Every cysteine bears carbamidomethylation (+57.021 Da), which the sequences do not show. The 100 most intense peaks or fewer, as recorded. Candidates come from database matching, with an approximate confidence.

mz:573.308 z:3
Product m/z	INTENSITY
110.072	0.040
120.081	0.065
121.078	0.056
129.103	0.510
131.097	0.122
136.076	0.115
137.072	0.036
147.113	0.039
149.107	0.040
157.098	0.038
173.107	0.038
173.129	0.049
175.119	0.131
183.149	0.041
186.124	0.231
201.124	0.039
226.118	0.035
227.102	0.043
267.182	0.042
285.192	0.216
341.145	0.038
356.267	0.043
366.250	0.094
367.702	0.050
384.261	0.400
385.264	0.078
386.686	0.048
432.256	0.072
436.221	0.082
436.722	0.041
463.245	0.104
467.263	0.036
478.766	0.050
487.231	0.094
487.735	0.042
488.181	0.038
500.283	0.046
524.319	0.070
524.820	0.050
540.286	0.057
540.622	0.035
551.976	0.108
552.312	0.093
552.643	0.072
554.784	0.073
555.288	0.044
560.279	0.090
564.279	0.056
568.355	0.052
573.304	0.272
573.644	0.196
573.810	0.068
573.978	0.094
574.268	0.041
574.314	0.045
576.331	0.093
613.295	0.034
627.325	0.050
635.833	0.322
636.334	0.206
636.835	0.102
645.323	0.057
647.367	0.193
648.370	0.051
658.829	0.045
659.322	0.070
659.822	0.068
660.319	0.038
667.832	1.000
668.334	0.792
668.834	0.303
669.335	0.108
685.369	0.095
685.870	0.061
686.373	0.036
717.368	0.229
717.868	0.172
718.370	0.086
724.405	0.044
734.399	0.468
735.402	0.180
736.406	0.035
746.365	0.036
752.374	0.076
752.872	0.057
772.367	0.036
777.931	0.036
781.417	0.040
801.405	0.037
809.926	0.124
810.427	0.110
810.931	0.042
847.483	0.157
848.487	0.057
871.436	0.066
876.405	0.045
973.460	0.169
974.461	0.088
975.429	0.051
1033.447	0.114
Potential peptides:
- VGKVPENM(+15.99)LSAICKR: 0.99
Calculated mass: 1716.9015 Da | Intensity explained: 80% | Backbone bonds with an ion: 12 of 14 | Protein: Mitogen-activated protein kinase kinase 1 (MKK1, Q94A06) | Position in protein: 158-172 | Organism: Arabidopsis thaliana | Order not shown by the fragments: P5-E6, C13-K14
Fragment annotation: 129.103 = a2, 157.098 = b2, 173.129 = int(LS-CO), 175.119 = y1, 186.124 = int(GK), 201.124 = int(LS), 227.102 = int(PE), 267.182 = b3-H2O, 285.192 = b3, 341.145 = int(PEN), 356.267 = a4, 366.250 = b4-H2O, 367.702 = y6 2+, 384.261 = b4, 385.264 = b4 iso1, 436.221 = b8 2+, 436.722 = b8 2+ iso1, 463.245 = y3, 488.181 = int(PENM(+15.99)), 540.286 = y14 3+, 540.622 = y14 3+ iso1, 551.976 = prec-CH4SO 3+, 552.312 = prec-CH4SO 3+ iso1, 552.643 = prec-CH4SO 3+ iso2, 554.784 = y9 2+, 555.288 = y9 2+ iso1, 573.304 = prec 3+, 573.644 = prec 3+ iso1, 573.978 = prec 3+ iso2, 574.314 = prec 3+ iso3, 576.331 = y4, 635.833 = y11-CH4SO 2+, 636.334 = y11-CH4SO 2+ iso1, 636.835 = y11-CH4SO 2+ iso2, 647.367 = y5, 648.370 = y5 iso1, 658.829 = y11-H2O 2+, 659.322 = y11-NH3 2+, 659.822 = y11-NH3 2+ iso1, 660.319 = y11-NH3 2+ iso2, 667.832 = y11 2+, 668.334 = y11 2+ iso1, 668.834 = y11 2+ iso2, 669.335 = y11 2+ iso3, 685.369 = y12-CH4SO 2+, 685.870 = y12-CH4SO 2+ iso1, 686.373 = y12-CH4SO 2+ iso2, 717.368 = y12 2+, 717.868 = y12 2+ iso1, 718.370 = y12 2+ iso2, 724.405 = b7, 734.399 = y6, 735.402 = y6 iso1, 736.406 = y6 iso2, 777.931 = y14-CH4SO 2+, 781.417 = y13 2+, 801.405 = y14-NH3 2+, 809.926 = y14 2+, 810.427 = y14 2+ iso1, 810.931 = y14 2+ iso2, 847.483 = y7, 848.487 = y7 iso1, 871.436 = b8

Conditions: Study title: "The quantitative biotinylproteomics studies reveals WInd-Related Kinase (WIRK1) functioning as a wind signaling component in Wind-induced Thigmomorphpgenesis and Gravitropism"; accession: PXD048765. The sample was sourced from Arabidopsis thaliana. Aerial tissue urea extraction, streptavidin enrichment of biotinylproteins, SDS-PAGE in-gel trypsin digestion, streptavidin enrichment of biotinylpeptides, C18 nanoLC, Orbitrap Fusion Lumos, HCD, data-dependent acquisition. What were the spectra measured on? Orbitrap Fusion Lumos.